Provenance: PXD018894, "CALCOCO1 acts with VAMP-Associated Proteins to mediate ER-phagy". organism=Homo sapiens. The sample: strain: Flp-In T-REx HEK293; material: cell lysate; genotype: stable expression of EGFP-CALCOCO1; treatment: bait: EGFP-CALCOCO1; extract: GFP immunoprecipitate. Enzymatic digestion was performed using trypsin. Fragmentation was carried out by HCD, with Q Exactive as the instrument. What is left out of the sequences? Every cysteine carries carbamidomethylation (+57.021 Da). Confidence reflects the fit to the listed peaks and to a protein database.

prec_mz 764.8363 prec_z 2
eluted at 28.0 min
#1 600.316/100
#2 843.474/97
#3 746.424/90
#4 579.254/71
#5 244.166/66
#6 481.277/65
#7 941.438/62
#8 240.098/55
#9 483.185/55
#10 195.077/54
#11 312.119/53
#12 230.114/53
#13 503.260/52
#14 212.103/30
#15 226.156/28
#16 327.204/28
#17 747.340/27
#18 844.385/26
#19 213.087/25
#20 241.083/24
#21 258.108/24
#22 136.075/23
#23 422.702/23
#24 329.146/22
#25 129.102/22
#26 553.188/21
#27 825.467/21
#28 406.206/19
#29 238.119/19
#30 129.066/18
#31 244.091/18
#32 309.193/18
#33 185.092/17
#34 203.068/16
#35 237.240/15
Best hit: QEAGDSPPPAPGT[+79.9663]PK (prob. 0.99)
Modified residues: phosphorylation on T13
Monoisotopic mass: 1527.6607 Da
Error: -1.7 ppm
Intensity explained: 71%
Backbone bonds with an ion: 7 of 14
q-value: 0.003
From protein: Transcription initiation factor TFIID subunit 6 (TAF6, P49848)
Residues: 648-662
Taxon: Homo sapiens
Measured neutral mass: 1527.658 Da
Order not fixed by the main ion series: Q1-E2, G4-S6, P9-A10, P11-T13, P14-K15
Marked peaks:
  843.47 y9-H3PO4
  746.42 y8-H3PO4
  579.25 y5
  244.17 y2
  481.28 y5-H3PO4
  941.44 y9
  240.10 b2-H2O
  483.19 b5-H2O
  312.12 b3-NH3
  230.11 a2
  226.16 y2-H2O
  327.20 y3-H3PO4
  747.34 y7
  844.39 y8
  241.08 b2-NH3
  258.11 b2
  422.70 y8²⁺
  329.15 b3
  129.10 y1-H2O
  129.07 internal-AG
  244.09 internal-AGD
  185.09 internal-SP
  203.07 internal-DS